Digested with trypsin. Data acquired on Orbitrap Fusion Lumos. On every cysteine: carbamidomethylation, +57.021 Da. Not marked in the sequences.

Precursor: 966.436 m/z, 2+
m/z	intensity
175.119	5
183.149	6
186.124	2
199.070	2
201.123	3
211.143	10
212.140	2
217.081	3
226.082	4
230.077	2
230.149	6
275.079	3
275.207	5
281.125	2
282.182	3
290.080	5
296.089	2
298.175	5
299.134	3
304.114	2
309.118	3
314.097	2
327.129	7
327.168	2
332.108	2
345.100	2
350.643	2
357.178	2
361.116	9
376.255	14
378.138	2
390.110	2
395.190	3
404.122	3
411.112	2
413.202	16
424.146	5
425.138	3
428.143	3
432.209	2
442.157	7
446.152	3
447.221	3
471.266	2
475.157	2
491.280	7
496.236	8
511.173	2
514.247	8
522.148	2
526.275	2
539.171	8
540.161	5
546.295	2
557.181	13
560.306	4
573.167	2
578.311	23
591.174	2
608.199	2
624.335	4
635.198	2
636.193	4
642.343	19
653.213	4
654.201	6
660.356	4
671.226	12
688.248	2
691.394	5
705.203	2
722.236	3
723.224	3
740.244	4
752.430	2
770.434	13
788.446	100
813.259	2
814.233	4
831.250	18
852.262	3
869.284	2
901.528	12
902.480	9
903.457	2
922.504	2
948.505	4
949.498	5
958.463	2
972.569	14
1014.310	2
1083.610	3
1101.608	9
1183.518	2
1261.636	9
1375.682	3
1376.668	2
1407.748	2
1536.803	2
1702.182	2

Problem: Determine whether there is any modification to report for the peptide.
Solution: Yes, it is modified: cyclisation to pyroglutamate on the N-terminus.

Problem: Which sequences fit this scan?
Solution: {"(-17.03)-QNTDDNCEALPLSDTKK": "99%"}

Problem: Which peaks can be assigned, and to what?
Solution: 788.45 y7, 578.31 y5, 642.34 PLSDTK internal, 831.25 b7, 413.20 PLSD internal, 972.57 y9, 376.26 y3, 770.43 y7-H2O, 557.18 b5, 901.53 y8, 671.23 b6, 211.14 LP internal, 1261.64 y11, 361.12 CEA internal, 1101.61 y10, 539.17 b5-H2O, 514.25 PLSDT internal, 442.16 b4, 327.13 b3, 491.28 y4, 183.15 LP-CO internal, 654.20 b6-NH3, 230.15 TK internal, 691.39 y6, 424.15 b4-H2O, 275.21 y2, 298.18 PLS internal, 290.08 CE internal, 540.16 b5-NH3, 653.21 b6-H2O, 226.08 b2, 560.31 y5-H2O, 814.23 b7-NH3, 404.12 NCE internal, 275.08 NC internal, 309.12 b3-H2O, 201.12 LS internal, 282.18 ALP internal, 217.08 TD internal, 446.15 NTDD internal, 1375.68 y12, 299.13 a3, 1083.61 y10-H2O, 345.10 DDN internal, 332.11 TDD internal, 1014.31 b9-NH3, 432.21 SDTK internal, 212.14 TK-H2O internal, 475.16 NCEA internal, 230.08 DN internal, 304.11 SDT internal, 199.07 TD-H2O internal, 314.10 TDD-H2O internal

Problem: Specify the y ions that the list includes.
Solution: y2, y3, y4, y5, y6, y7, y8, y9, y10, y11 and y12.